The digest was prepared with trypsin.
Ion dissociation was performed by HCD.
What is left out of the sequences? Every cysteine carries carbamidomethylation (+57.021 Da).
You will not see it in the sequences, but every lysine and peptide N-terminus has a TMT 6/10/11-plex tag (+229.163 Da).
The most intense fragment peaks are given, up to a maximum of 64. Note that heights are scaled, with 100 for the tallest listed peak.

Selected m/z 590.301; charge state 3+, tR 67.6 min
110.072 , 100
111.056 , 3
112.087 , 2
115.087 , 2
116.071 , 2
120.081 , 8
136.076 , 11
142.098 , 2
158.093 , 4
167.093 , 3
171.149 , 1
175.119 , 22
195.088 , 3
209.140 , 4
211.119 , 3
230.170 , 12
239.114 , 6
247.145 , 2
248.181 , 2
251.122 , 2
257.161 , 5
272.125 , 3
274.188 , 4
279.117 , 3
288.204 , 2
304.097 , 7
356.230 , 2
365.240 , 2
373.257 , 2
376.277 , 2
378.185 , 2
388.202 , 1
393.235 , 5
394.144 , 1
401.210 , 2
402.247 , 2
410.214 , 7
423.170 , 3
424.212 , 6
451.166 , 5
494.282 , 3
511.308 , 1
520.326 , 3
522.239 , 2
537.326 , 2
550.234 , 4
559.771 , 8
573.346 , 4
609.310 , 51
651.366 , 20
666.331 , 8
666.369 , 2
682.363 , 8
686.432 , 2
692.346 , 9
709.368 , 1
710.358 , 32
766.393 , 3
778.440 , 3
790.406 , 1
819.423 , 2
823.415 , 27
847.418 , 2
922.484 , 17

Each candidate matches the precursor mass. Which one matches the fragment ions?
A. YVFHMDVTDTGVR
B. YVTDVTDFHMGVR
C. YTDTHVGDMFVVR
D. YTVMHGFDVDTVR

YTDTHVGDMFVVR, option C.

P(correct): 0.99
Assignments:
Imm-H: 110.072
Imm-R-NH3: 112.087
Imm-F: 120.081
Imm-Y: 136.076
y_1-NH3: 158.093
y_1: 175.119
int(TH-CO): 211.119
whole tag: 230.170
int(TH): 239.114
int(FV): 247.145
int(MF-CO): 251.122
y_2-NH3: 257.161
int(VGD): 272.125
y_2: 274.188
int(MF): 279.117
int(GDM): 304.097
y_3-NH3: 356.230
a_1: 365.240
y_3: 373.257
int(MFV): 378.185
b_1: 393.235
int(DMF): 394.144
b_5++: 424.212
int(GDMF): 451.166
b_2: 494.282
y_4: 520.326
b_8++: 559.771
b_3: 609.310
y_5: 651.366
a_4: 682.363
b_4-H2O: 692.346
b_4: 710.358
y_6: 766.393
a_5: 819.423
y_7: 823.415
b_5: 847.418
y_8: 922.484